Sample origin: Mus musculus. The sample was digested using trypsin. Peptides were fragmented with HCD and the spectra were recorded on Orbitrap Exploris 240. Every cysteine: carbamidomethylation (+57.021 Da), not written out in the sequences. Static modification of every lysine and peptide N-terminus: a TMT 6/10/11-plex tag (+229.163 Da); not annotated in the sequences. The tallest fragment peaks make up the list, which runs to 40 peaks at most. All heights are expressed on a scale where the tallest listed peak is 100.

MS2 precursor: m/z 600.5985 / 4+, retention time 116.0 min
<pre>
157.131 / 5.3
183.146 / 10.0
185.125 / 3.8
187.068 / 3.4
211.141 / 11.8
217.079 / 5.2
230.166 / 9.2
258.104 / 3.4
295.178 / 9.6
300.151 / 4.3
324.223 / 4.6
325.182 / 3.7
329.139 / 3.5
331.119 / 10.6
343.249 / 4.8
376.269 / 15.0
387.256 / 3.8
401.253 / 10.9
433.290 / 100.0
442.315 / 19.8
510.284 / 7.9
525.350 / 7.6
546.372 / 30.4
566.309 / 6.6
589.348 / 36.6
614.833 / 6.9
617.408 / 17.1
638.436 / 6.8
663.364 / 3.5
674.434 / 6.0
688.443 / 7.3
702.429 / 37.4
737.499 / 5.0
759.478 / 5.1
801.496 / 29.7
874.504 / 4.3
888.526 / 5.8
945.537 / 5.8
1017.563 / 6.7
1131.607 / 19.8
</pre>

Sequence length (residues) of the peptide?
It has 19 residues.

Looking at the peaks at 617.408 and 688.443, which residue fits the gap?
Difference 71.035, in line with alanine (A) (residue mass 71.037).

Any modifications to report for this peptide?
Yes. Reportable: oxidation on M3.

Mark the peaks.
376.27: y1+ | 433.29: y2+ | 546.37: y3+ | 617.41: y4+ | 688.44: y5+ | 759.48: y6+ | 874.50: y7+ | 945.54: y8+ | 343.25: b1+ | 442.32: b2+ | 589.35: b3+ | 702.43: b4+ | 801.50: b5+ | 888.53: b6+ | 1017.56: b7+ | 1131.61: b8+ | 525.35: b3-CH4SO+ | 638.44: b4-CH4SO+ | 737.50: b5-CH4SO+ | 674.43: a4+ | 157.13: int LA-CO | 183.15: int PL-CO | 185.13: int LA | 187.07: int AD | 211.14: int PL | 217.08: int SE | 258.10: int ADA | 300.15: int LAD | 324.22: int PLL | 325.18: int NPL | 329.14: int ADAA | 331.12: int SEN | 510.28: int PLLAD | 230.17: tag ion

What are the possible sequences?
IVM(+15.99)LVSENPLLADAAALGK, probability 99%

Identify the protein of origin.
Ankyrin repeat and MYND domain-containing protein 2 (Ankmy2, Q3TPE9), residues 178 to 196.

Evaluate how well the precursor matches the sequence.
The calculated m/z equals 600.6051; accordingly, the error equals -10.9 ppm.

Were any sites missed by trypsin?
The peptide contains none.

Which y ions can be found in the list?
y1, y2, y3, y4, y5, y6, y7 and y8.